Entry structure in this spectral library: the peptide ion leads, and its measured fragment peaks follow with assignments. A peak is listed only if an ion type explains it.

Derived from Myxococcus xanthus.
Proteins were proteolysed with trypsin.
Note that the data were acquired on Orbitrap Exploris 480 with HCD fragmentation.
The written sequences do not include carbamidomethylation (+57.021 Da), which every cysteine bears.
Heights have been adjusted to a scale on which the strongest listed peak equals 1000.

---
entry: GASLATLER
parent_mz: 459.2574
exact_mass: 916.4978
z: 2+
productMz: [287.136, 301.190, 304.162, 311.171, 329.182, 342.706, 382.208, 386.223, 400.221, 417.247, 450.253, 518.293, 571.319, 589.331, 684.405, 702.412, 771.440, 789.448]
ab: [38, 33, 40, 82, 22, 25, 28, 55, 32, 90, 46, 441, 105, 1000, 21, 202, 40, 255]
annotation: ["y2-17", "a4", "y2", "b4-18", "b4", "y6-18^2", "b5-18", "y7-18^2", "b5", "y3", "precursor-18^2", "y4", "y5-18", "y5", "y6-18", "y6", "y7-18", "y7"]
Estimated probability: 0.99

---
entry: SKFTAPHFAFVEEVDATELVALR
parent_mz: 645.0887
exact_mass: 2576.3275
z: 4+
productMz: [259.092, 271.178, 288.203, 342.214, 358.162, 359.240, 363.202, 385.205, 458.309, 485.275, 494.257, 535.291, 567.790, 571.392, 617.323, 681.845, 700.437, 737.362, 746.367, 769.402, 795.901, 801.484, 853.415, 872.521, 888.944, 916.465, 930.451, 969.536, 987.545, 1003.985, 1134.577, 1233.651, 1234.658, 1491.728]
ab: [111, 79, 185, 225, 80, 666, 72, 74, 921, 139, 100, 134, 257, 1000, 335, 455, 732, 112, 772, 70, 156, 591, 366, 209, 136, 78, 127, 215, 465, 81, 90, 89, 92, 69]
annotation: ["int(EE)", "y2-17", "y2", "y3-17", "int(VEE)", "y3", "b3", "b7^2", "y4", "y9-18^2", "b9^2", "b5", "b10^2", "y5", "b11^2", "b12^2", "y6", "b13-18^2", "b13^2", "b7", "b14^2", "y7", "b15^2", "y8", "b16^2", "b8", "b17-18^2", "y9-18", "y9", "b18^2", "b10", "b11", "b11+i", "b13"]
Estimated probability: 0.99